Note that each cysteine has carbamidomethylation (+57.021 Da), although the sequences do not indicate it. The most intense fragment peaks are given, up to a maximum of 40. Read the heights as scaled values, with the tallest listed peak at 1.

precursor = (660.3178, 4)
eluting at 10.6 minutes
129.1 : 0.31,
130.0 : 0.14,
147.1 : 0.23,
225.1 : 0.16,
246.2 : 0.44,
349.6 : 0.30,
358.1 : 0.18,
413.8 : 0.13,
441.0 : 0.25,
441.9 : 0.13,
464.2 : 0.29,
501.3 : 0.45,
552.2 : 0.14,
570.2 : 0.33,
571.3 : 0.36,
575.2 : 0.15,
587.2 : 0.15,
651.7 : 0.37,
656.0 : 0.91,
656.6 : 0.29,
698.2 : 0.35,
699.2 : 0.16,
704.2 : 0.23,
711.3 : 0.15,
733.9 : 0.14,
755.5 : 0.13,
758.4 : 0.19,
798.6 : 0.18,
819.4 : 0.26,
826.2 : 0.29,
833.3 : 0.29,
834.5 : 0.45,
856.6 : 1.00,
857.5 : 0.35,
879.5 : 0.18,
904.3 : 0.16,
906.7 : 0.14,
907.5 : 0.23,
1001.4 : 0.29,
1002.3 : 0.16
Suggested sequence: HSESEQQTPVKKEEPAEEEAEVK
Reliability: 99%
Competing matches: nothing close
Formula: C110H176N30O45; Monoisotopic mass: 2637.2406 Da; Precursor mass error: +0.6 ppm; Intensity explained: 77%; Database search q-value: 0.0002; Observed mass: 2637.242 Da
Fragment matches:
129.1 : 0.31 y1-H2O,
130.0 : 0.14 unassigned,
147.1 : 0.23 y1,
225.1 : 0.16 b2,
246.2 : 0.44 y2,
349.6 : 0.30 b6^2,
358.1 : 0.18 y3-NH3,
413.8 : 0.13 b7^2,
441.0 : 0.25 b4,
441.9 : 0.13 unassigned,
464.2 : 0.29 b8^2,
501.3 : 0.45 y9^2,
552.2 : 0.14 b5-H2O,
570.2 : 0.33 b5,
571.3 : 0.36 y15^3,
575.2 : 0.15 y5,
587.2 : 0.15 unassigned,
651.7 : 0.37 unassigned,
656.0 : 0.91 parent-H2O^4,
656.6 : 0.29 unassigned,
698.2 : 0.35 b6,
699.2 : 0.16 b6+i,
704.2 : 0.23 y6,
711.3 : 0.15 unassigned,
733.9 : 0.14 unassigned,
755.5 : 0.13 unassigned,
758.4 : 0.19 y13^2,
798.6 : 0.18 unassigned,
819.4 : 0.26 b14^2,
826.2 : 0.29 b7,
833.3 : 0.29 y7,
834.5 : 0.45 y22^3,
856.6 : 1.00 y15^2,
857.5 : 0.35 unassigned,
879.5 : 0.18 unassigned,
904.3 : 0.16 y8,
906.7 : 0.14 unassigned,
907.5 : 0.23 unassigned,
1001.4 : 0.29 y9,
1002.3 : 0.16 y9+i

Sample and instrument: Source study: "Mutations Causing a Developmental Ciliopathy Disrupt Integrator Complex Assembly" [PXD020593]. The study covers Drosophila melanogaster and Homo sapiens. The proteins were cleaved with trypsin. The measurements were made on Orbitrap Fusion. Fragment masses are of low resolution, good to about 0.5 m/z.